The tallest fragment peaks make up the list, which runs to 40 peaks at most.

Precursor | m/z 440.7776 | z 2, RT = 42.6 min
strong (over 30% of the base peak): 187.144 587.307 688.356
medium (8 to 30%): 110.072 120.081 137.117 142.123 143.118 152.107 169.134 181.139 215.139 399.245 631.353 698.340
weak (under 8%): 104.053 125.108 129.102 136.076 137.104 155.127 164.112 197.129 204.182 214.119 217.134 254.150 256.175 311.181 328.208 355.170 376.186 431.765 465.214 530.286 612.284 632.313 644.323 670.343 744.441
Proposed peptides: {"K[+8.0142]IDFLTK[+8.0142]": "65%"}
Neutral mass: 879.541 Da
Identified fragments:
120.081 → immonium F
137.117 → y1-H2O
155.127 → y1
256.175 → y2
431.765 → parent-H2O++
631.353 → y5
744.441 → y6

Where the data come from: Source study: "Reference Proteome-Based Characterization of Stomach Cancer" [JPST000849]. This one is from Homo sapiens. Conditions of this sample: strain: SNU-1; material: cells; health: stomach cancer; fraction: fraction 7. Proteins were digested with trypsin. MS instrument: Q Exactive | fragmentation: HCD.